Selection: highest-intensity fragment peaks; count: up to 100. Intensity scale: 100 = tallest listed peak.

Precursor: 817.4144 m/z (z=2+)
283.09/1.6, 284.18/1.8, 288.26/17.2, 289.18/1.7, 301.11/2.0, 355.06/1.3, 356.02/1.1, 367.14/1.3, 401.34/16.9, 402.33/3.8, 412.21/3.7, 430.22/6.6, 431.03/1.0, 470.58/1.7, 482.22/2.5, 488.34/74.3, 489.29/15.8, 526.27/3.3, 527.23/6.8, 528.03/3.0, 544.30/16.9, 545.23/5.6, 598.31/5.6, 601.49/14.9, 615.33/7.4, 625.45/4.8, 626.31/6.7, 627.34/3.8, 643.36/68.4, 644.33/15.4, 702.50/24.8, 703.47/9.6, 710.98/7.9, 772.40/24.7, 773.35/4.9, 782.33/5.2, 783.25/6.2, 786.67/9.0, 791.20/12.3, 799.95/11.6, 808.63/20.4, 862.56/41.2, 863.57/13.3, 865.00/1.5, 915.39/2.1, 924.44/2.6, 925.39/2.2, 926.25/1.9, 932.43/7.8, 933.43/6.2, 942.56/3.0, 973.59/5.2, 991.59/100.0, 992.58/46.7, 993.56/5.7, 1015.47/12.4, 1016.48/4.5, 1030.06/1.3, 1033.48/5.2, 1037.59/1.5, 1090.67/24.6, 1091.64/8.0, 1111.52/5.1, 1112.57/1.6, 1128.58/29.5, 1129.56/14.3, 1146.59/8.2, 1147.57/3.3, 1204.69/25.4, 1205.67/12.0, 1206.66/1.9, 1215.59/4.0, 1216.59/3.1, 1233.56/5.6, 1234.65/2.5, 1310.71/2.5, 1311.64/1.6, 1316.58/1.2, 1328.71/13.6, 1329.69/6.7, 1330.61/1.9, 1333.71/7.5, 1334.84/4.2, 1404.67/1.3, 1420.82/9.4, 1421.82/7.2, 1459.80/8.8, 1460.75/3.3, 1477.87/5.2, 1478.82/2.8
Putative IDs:
  (+57.02)-VGSENVEC(+57.02)TISILR 0.85
PTMs: carbamidomethylation on the N-terminus and carbamidomethylation on C8
Formula: C67H116N20O25S
Calculated mass: 1632.8141 Da
Error: +0.1 ppm
Cleavages seen: 13 of 13
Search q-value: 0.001
Taxon: Saccharomyces cerevisiae
Observed mass: 1632.814 Da
Stretches of unproven order: none
What each peak is:
| m/z | ion |
|---|---|
| 991.59 | y8 |
| 488.34 | y4 |
| 643.36 | b6 |
| 992.58 | y8 13C |
| 862.56 | y7 |
| 1128.58 | b10-H2O |
| 1204.69 | y10 |
| 702.50 | y6 |
| 772.40 | b7 |
| 1090.67 | y9 |
| 808.63 | precursor-H2O++ |
| 288.26 | y2 |
| 401.34 | y3 |
| 544.30 | b5 |
| 489.29 | y4 13C |
| 644.33 | b6 13C |
| 601.49 | y5 |
| 1328.71 | b12-H2O |
| 863.57 | y7 13C |
| 1015.47 | b9-H2O |
| 1205.67 | y10 13C |
| 703.47 | y6 13C |
| 1420.82 | y12 |
| 1459.80 | b13 |
| 1146.59 | b10 |
| 1091.64 | y9 13C |
| 710.98 | y12++ |
| 932.43 | b8 |
| 1333.71 | y11 |
| 615.33 | a6 |
| 1421.82 | y12 13C |
| 527.23 | b5-NH3 |
| 626.31 | b6-NH3 |
| 430.22 | b4 |
| 1233.56 | b11 |
| 545.23 | b5 13C |
| 1033.48 | b9 |
| 973.59 | y8-H2O |
| 1477.87 | y13 |
| 773.35 | b7 13C |
| 625.45 | b6-H2O |
| 1334.84 | y11 13C |
| 1215.59 | b11-H2O |
| 412.21 | b4-H2O |
| 1147.57 | b10 13C |
| 526.27 | b5-H2O |
| 528.03 | b5-NH3 13C |
| 1478.82 | y13 13C |
| 1234.65 | b11 13C |
| 915.39 | b8-NH3 |
| 301.11 | b3 |
| 431.03 | b4 13C |

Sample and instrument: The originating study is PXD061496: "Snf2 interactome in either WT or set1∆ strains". The material is from Saccharomyces cerevisiae. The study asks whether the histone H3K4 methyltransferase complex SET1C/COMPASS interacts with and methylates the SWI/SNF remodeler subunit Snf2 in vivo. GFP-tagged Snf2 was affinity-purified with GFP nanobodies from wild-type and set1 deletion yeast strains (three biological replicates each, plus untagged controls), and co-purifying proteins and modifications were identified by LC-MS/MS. Recorded for this sample: material: Snf2-GFP affinity purification; extract: GFP nanobody pull-down, in-gel trypsin digest. Proteins were proteolysed with trypsin. Acquired on Orbitrap Fusion. Fragments were measured at unit resolution, so match them within 0.5 m/z.